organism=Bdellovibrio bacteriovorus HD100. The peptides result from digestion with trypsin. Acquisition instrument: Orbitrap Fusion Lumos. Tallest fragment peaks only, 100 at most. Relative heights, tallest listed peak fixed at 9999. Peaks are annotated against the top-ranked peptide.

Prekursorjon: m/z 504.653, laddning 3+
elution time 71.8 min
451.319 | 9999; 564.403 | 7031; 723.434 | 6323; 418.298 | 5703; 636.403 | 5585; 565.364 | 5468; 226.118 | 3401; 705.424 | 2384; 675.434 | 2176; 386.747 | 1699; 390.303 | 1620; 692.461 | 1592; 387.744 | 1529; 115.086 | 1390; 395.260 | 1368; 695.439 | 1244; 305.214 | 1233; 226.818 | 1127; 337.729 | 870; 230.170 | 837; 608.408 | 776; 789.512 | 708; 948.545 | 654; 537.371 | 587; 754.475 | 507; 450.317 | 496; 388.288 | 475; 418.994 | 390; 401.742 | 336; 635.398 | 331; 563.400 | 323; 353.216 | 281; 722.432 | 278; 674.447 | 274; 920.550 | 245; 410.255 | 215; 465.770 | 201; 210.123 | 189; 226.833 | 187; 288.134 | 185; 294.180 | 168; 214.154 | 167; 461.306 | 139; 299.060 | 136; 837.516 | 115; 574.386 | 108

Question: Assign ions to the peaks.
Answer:
226.118: int. PQ
305.214: whole tag
386.747: y4-NH3++
390.303: a1
395.260: y4++
418.298: b1
451.319: y1
537.371: a2
564.403: y2
565.364: b2
608.408: a3
636.403: b3
674.447: y3-H2O
675.434: y3-NH3
692.461: y3
695.439: a4
705.424: b4-H2O
723.434: b4
789.512: y4
920.550: a6
948.545: b6

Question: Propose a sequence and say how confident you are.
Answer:
1. [TMTpro]-IFASPQIK[TMTpro] (99%)

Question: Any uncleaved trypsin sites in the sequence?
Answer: None.